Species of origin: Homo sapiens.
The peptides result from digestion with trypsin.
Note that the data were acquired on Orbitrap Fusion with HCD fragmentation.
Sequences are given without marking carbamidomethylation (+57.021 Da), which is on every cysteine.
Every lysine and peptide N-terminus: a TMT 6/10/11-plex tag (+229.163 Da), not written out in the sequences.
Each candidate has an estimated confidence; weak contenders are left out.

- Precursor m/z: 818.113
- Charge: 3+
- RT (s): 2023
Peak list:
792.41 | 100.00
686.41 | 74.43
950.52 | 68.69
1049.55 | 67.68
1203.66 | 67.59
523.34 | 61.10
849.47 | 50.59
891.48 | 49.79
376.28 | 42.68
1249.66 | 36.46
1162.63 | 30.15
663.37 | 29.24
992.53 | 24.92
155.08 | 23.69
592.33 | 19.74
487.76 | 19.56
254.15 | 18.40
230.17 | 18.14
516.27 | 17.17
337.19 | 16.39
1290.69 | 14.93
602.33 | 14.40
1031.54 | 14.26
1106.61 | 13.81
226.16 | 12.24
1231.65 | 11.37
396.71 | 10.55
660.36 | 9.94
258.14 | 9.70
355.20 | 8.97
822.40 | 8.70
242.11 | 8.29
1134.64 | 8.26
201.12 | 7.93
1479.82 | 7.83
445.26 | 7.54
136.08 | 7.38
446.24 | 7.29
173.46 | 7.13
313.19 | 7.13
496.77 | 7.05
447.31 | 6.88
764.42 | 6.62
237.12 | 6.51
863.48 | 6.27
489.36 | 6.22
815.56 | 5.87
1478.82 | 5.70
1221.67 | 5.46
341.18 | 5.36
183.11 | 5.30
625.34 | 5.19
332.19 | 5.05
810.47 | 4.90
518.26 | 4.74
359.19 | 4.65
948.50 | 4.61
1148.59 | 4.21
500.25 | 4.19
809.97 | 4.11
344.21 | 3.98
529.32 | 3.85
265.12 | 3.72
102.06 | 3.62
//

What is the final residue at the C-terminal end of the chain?
Lysine [K].

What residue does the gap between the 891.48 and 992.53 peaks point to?
It works out to 101.05, which fits threonine (T) (residue mass 101.05).

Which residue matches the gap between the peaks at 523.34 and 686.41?
Gap of 163.07 observed, consistent with residue mass 163.06 for tyrosine (Y).

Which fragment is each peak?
{"102.06": "E immonium", "136.08": "Y immonium", "155.08": "int PG", "183.11": "int VT-H2O", "201.12": "int VT", "230.17": "intact tag", "237.12": "int TY-CO", "242.11": "int SPG", "254.15": "int PGV", "258.14": "int VTG", "265.12": "int TY", "341.18": "int SPGV", "344.21": "b_1", "355.20": "int GLSP", "359.19": "int TGLS", "376.28": "y_1", "445.26": "b_2", "518.26": "int PGVTY", "523.34": "y_2", "592.33": "b_3", "602.33": "y_8^2+", "663.37": "b_4", "686.41": "y_3", "764.42": "a_5", "792.41": "b_5", "849.47": "y_4", "863.48": "a_6", "891.48": "b_6", "950.52": "y_5", "992.53": "b_7", "1031.54": "b_8-H2O", "1049.55": "b_8", "1106.61": "y_7", "1134.64": "a_9", "1162.63": "b_9", "1203.66": "y_8", "1221.67": "a_10", "1231.65": "b_10-H2O", "1249.66": "b_10", "1290.69": "y_9"}

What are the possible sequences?
NTFAEVTGLSPGVTYYFK [confident, 99%]

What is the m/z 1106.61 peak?
The annotation at m/z 1106.61 is y_7, which stands for the last 7 residues (GVTYYFK), charge 1+.

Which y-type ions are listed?
y1, y2, y3, y4, y5, y7, y8 and y9.

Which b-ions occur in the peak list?
b1, b2, b3, b4, b5, b6, b7, b8, b9 and b10.

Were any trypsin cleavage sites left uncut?
The peptide contains none.